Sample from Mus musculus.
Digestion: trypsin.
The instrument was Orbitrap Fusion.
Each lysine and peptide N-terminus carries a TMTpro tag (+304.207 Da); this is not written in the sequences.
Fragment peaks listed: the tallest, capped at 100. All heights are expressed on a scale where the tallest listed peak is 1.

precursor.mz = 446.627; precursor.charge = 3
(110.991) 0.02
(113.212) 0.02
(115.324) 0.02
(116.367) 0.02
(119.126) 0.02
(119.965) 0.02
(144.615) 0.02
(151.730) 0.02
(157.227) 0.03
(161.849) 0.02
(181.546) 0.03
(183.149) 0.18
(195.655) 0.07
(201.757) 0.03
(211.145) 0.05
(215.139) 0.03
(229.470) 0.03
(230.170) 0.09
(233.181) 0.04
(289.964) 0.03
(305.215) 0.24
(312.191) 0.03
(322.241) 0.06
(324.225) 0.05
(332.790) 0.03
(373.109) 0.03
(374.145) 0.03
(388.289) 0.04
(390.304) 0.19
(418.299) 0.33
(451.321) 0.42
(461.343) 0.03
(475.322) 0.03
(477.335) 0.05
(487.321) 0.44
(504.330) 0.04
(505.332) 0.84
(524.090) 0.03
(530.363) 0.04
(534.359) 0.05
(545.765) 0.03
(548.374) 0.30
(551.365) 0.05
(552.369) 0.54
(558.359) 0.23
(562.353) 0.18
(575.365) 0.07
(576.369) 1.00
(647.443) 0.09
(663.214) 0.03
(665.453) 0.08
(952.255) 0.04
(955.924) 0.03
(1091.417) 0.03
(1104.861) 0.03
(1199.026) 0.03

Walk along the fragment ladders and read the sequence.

The neutral mass calculated from the precursor m/z 446.627 and charge 3+ is 1336.859 Da.

The y series is read from the C-terminus and starts from water plus a proton (19.018):
y1 451.321: +432.303 = K(+304.21)
y2 552.369: +101.048 = T
y3 665.453: +113.084 = L/I
From the last y ion up to MH+: 672.41 = a stretch of undetermined residues

b series, N-terminal end first, starting from the mass of a proton (1.007):
b1 418.299: +417.292 = L/I with the terminal +304.21
b2 505.332: +87.033 = S
b3 576.369: +71.037 = A

Between the cleavages of b 576.369 and y 665.453, by the precursor mass: 97.05 = P

The assignment is ISAPLTK, and calculation gives its mass as 1336.858 Da. Caveat: nothing in these steps tells L from I.

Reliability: 95%
Ion assignments:
576.369 b3
505.332 b2
552.369 y2
487.321 b2-H2O
451.321 y1
418.299 b1
548.374 a3
305.215 whole tag
558.359 b3-H2O
390.304 a1
183.149 PL-CO internal
647.443 y3-H2O
665.453 y3
211.145 PL internal
324.225 y3-H2O^2
477.335 a2
534.359 y2-H2O
312.191 PLT internal
215.139 LT internal